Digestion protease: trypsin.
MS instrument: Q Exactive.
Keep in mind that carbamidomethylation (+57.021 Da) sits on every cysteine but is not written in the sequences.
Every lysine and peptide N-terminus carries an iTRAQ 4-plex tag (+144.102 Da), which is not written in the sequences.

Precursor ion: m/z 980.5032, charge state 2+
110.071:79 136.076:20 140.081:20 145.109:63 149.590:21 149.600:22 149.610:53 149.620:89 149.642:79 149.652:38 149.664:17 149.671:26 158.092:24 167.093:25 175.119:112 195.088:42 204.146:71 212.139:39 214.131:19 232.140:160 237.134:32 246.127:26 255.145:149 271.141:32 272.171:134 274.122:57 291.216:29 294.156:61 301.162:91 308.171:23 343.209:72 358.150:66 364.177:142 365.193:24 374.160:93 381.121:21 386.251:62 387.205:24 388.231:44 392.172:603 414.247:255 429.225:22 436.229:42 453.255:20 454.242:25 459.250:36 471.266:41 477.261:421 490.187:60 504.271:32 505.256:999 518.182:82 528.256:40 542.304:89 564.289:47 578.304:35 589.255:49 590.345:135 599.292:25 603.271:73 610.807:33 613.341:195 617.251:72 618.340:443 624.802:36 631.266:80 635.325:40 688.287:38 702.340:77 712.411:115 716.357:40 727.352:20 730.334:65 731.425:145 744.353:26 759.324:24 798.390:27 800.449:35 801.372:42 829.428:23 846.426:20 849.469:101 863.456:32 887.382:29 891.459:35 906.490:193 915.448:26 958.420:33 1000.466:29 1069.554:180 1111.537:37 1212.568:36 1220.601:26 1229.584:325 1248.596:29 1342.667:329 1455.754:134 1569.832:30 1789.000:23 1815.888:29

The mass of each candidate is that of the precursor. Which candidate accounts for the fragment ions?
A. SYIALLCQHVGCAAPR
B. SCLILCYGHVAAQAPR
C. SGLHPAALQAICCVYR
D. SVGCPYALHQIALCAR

Answer B: SCLILCYGHVAAQAPR.

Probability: 99%
Annotated peaks:
175.119: y1
272.171: y2
343.209: y3
471.266: y4
542.304: y5
613.341: y6
712.411: y7
849.469: y8
906.490: y9
1069.554: y10
1229.584: y11
1342.667: y12
1455.754: y13
232.140: b1
392.172: b2
505.256: b3
618.340: b4
731.425: b5
891.459: b6
1111.537: b8
1248.596: b9
624.802: b9(2+)
158.092: y1-NH3
255.145: y2-NH3
453.255: y4-H2O
454.242: y4-NH3
1212.568: y11-NH3
374.160: b2-H2O
204.146: a1
364.177: a2
477.261: a3
590.345: a4
863.456: a6
1220.601: a9
167.093: GH-CO internal
195.088: GH internal
237.134: HV internal
246.127: CL-CO internal
271.141: AAQ internal
274.122: CL internal
294.156: GHV internal
308.171: HVA internal
358.150: YGH internal
365.193: GHVA internal
381.121: CYG internal
387.205: CLI internal
518.182: CYGH internal
110.071: Imm-H
136.076: Imm-Y
145.109: tag ion